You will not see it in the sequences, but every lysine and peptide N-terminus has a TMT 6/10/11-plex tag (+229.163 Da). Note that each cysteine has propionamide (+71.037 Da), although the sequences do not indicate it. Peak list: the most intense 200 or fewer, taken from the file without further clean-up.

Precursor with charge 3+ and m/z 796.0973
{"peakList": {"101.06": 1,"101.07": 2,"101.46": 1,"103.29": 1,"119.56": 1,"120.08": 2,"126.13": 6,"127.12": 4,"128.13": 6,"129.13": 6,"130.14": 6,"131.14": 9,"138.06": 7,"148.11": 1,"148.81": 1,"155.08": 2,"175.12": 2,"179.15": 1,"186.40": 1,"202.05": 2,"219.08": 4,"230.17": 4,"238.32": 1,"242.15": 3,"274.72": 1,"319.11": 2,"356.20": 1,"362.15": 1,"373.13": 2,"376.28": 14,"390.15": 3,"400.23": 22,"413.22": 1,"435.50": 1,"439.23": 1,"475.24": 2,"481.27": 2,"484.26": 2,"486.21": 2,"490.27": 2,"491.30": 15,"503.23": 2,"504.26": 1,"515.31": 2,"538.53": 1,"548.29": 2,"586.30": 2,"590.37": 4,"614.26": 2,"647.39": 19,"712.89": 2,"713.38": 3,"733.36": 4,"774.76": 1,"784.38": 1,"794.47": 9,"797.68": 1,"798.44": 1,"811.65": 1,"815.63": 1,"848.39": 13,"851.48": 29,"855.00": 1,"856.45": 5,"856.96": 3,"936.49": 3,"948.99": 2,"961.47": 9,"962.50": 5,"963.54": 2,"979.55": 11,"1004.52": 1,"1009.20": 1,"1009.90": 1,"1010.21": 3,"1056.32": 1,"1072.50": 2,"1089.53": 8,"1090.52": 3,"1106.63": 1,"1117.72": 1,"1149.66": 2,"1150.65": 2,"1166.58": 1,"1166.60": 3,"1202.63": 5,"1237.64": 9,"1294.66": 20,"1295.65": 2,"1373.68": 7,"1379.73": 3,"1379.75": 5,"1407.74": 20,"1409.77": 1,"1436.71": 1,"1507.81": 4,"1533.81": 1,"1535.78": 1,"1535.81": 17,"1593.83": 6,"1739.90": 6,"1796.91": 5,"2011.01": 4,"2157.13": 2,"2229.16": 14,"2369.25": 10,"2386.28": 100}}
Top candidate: ERPPEEGAAAGLQGFGVDK
Estimated probability: 99%
Chemical formula: C99[13C]8H170N26[15N]2O33
Monoisotopic mass: 2385.2694 Da
Matched intensity: 63%
Cleavages seen: 13 of 18
From protein: CKLF-like MARVEL transmembrane domain-containing protein 5 (Cmtm5, Q9D6G9)
Taxon: Mus musculus
Precursor neutral mass: 2385.270 Da
Order not fixed by the main ion series: E1-R2, P3-E6, G7-A8
Matched peaks:
* 376.28 = y1
* 491.30 = y2
* 590.37 = y3
* 647.39 = y4
* 794.47 = y5
* 851.48 = y6
* 979.55 = y7
* 1149.66 = y9
* 936.49 = y17²⁺
* 515.31 = b2
* 484.26 = b6²⁺
* 548.29 = b8²⁺
* 1166.60 = b9
* 1237.64 = b10
* 1294.66 = b11
* 1407.74 = b12
* 1535.81 = b13
* 1739.90 = b15
* 1796.91 = b16
* 2011.01 = b18
* 481.27 = y7-H2O²⁺
* 504.26 = b7-NH3²⁺
* 1379.75 = a12
* 1507.81 = a13
* 2386.28 = parent
* 242.15 = internal-LQ
* 101.07 = immonium Q
* 120.08 = immonium F
* 230.17 = cleaved tag
* 126.13 = reporter
* 127.12 = reporter
* 128.13 = reporter
* 129.13 = reporter
* 130.14 = reporter
* 131.14 = reporter

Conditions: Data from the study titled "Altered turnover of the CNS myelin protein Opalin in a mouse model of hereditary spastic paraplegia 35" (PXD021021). Organism(s): Mus musculus. Myelin purified from brain by sucrose gradient; acetone precipitation, DTT reduction, acrylamide alkylation, trypsin digestion, TMTsixplex labelling, OFFGEL fractionation (12 fractions), StageTip desalting; Easy-nLC C18 60 min gradient, Orbitrap Velos HCD top10. Sample details: material: brain myelin; mixed conditions: wild type and FA2H knockout at 6, 13 and 17 months. Enzyme: trypsin. Instrument = LTQ Orbitrap Velos. Where isotope peaks gave a fragment's charge, it was converted to its singly charged m/z.